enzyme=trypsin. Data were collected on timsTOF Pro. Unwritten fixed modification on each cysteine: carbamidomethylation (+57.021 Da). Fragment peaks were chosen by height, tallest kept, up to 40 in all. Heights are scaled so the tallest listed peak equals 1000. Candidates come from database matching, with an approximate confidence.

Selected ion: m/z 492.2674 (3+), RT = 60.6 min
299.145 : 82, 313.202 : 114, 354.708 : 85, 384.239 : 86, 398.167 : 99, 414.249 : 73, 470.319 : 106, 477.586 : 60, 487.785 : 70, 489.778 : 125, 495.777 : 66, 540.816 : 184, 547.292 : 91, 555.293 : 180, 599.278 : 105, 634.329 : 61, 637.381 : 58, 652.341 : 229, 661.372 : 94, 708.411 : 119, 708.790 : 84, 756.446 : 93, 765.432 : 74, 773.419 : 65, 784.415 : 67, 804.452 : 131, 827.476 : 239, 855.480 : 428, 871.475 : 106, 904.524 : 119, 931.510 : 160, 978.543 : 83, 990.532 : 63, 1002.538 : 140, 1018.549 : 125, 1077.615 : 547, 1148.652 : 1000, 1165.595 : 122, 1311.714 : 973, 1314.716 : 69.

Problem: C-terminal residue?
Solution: K (lysine).

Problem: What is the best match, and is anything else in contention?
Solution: YYAVGRIPGGFFK [high]

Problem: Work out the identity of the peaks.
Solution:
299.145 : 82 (n/a), 313.202 : 114 (n/a), 354.708 : 85 (n/a), 384.239 : 86 (n/a), 398.167 : 99 (b3), 414.249 : 73 (n/a), 470.319 : 106 (n/a), 477.586 : 60 (n/a), 487.785 : 70 (n/a), 489.778 : 125 (y9++), 495.777 : 66 (n/a), 540.816 : 184 (n/a), 547.292 : 91 (n/a), 555.293 : 180 (y5), 599.278 : 105 (n/a), 634.329 : 61 (n/a), 637.381 : 58 (n/a), 652.341 : 229 (y6), 661.372 : 94 (n/a), 708.411 : 119 (n/a), 708.790 : 84 (n/a), 756.446 : 93 (n/a), 765.432 : 74 (y7), 773.419 : 65 (n/a), 784.415 : 67 (n/a), 804.452 : 131 (n/a), 827.476 : 239 (n/a), 855.480 : 428 (n/a), 871.475 : 106 (n/a), 904.524 : 119 (n/a), 931.510 : 160 (n/a), 978.543 : 83 (y9), 990.532 : 63 (n/a), 1002.538 : 140 (n/a), 1018.549 : 125 (n/a), 1077.615 : 547 (y10), 1148.652 : 1000 (y11), 1165.595 : 122 (n/a), 1311.714 : 973 (y12), 1314.716 : 69 (n/a).

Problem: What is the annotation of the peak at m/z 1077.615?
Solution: m/z 1077.615 is assigned as y10, that is, the last 10 residues (VGRIPGGFFK), charge 1+.

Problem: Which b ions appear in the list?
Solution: b3.

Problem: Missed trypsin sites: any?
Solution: The number of missed sites is 1: after R6.